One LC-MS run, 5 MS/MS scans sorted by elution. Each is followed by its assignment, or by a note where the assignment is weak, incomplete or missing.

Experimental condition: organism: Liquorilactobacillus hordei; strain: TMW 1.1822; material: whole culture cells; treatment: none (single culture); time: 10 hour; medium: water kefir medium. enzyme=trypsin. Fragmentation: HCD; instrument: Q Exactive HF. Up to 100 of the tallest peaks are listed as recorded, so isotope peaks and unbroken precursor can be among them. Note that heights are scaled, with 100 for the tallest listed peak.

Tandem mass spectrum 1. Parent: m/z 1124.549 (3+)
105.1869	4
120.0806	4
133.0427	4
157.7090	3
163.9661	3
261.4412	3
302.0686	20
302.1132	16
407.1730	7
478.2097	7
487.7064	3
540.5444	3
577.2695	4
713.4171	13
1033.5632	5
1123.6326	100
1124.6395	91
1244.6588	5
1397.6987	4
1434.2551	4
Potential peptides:
#1 FVC(cam)AVGNENYQVQDQVQFPTTTPEETLKK as its M+1 isotope 0.55
#2 other 0.45
Annotated peaks:
1244.6588 y11+
1397.6987 y24++
407.1730 b3+
478.2097 b4+
577.2695 b5+
120.0806 imm(F)
133.0427 imm(C(cam))

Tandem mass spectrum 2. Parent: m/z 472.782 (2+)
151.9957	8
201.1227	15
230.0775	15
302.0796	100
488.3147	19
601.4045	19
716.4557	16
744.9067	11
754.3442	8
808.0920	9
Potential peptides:
#1 NDLLSLIR as its M+1 isotope 0.90
Chemical formula: C41H74N12O13
Residues the ladder does not order: N1-D2, S5-R8
Annotated peaks:
488.3147 y4+
601.4045 y5+
230.0775 b2+

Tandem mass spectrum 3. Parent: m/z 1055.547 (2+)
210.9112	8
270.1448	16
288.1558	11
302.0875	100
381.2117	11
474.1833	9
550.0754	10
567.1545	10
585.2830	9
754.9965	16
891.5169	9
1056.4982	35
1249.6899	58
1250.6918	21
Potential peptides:
#1 SSLVSEEQPFNLGIQVAYK as its M+1 isotope 0.60
#2 other 0.40
Annotated peaks:
381.2117 y3+
891.5169 y8+
1249.6899 y11+
288.1558 b3+
270.1448 b3-H2O+
585.2830 b6-H2O+
474.1833 internal-SEEQ
1250.6918 y11+ 13C

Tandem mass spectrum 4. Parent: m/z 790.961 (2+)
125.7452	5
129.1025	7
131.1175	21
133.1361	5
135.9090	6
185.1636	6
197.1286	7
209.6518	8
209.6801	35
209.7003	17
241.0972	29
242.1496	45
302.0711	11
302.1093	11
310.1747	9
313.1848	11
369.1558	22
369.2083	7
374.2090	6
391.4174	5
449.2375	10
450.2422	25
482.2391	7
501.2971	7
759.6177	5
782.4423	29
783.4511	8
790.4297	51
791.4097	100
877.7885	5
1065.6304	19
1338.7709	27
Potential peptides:
#1 LQATTGIIPLYYVK as its M+1 isotope 0.80
#2 other 0.20
Annotated peaks:
782.4423 y6+
1065.6304 y9+
1338.7709 y12+
242.1496 b2+
313.1848 b3+
129.1025 y1-H2O+
374.2090 internal-PLY
783.4511 y6+ 13C

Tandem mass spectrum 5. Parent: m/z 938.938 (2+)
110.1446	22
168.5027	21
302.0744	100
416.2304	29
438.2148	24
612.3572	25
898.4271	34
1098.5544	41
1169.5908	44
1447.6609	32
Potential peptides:
#1 SEGGVDYASLDGNPVHLF 0.90
Chemical formula: C83H121N21O29
Residues the ladder does not order: S1-V5, D6-Y7, S9-L10, D11-N13, P14-V15, H16-F18
Annotated peaks:
416.2304 y3+
612.3572 y5+
898.4271 y8+
1098.5544 y10+
1169.5908 y11+
1447.6609 y13+